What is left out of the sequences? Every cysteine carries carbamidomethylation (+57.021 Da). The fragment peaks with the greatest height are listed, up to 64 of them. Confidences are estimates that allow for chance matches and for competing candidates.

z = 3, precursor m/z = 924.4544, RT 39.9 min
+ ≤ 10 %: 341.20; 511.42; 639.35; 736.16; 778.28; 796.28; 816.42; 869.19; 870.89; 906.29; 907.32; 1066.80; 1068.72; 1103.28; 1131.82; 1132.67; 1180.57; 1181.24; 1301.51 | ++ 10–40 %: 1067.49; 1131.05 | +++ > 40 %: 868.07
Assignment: GIP(ox)GAVGAP(ox)GPAGASGDRGEAGAAGPSGPAGPR
Confidence: very low, 35%
Measured neutral mass: 2770.341 Da
What each peak is:
868.07: y_31+++
1067.49: y_25++
1131.05: y_27++
778.28: y_9-NH3+
1301.51: y_31++
1180.57: y_28++
639.35: b_8+
906.29: b_11+
907.32: b_11+ isotope
341.20: b_4+

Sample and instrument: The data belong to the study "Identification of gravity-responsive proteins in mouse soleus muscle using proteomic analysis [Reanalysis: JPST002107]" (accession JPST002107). The sample comes from Mus musculus. Sample conditions: strain: C57BL/6J; material: soleus muscle; treatment: hypergravity. The enzyme used for digestion was trypsin. Acquisition instrument: LTQ Orbitrap Elite. Fragment m/z values are accurate only to about 0.5.